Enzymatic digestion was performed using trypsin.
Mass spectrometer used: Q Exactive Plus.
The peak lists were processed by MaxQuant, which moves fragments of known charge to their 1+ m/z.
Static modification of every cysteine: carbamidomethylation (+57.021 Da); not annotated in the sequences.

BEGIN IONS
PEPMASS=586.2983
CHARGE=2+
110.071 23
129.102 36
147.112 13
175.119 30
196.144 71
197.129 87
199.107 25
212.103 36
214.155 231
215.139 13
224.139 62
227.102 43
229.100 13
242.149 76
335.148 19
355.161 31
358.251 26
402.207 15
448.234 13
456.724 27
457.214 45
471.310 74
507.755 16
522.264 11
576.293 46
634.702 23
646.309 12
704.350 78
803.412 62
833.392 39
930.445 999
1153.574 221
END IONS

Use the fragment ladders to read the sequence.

The precursor at m/z 586.2983 with charge 2+ has a neutral mass of 1170.582 Da.

y-ion series, C-terminus onward, starting at 19.018 (water plus a proton):
y1 175.119: +156.101 = R
y2 335.148: +160.029 = C(+57.02)
y3 448.234: +113.086 = L/I
y4 576.293: +128.059 = Q
y5 704.350: +128.057 = Q
y6 833.392: +129.042 = E
y7 930.445: +97.053 = P
Subtract the last y ion from the whole peptide (MH+): 241.14 = a gap (could be L/I + Q, in either order)

These singly charged ions give only part of the sequence: [gap 241.14]PEQQLCR. L is written for L/I.

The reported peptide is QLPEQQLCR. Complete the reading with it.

241.14 Da is QL, whose residues add up to 241.143.
Calculated mass 1170.582 Da; observed 1170.582 Da.

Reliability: near certain, 99%
What each peak is: {"175.119": "y1", "199.107": "internal PE-CO", "214.155": "a2", "224.139": "b2-H2O", "227.102": "internal PE", "242.149": "b2", "335.148": "y2", "355.161": "internal PEQ", "448.234": "y3", "456.724": "y7-H2O²⁺", "457.214": "y7-NH3²⁺", "522.264": "y8²⁺", "576.293": "y4", "704.350": "y5", "833.392": "y6", "930.445": "y7"}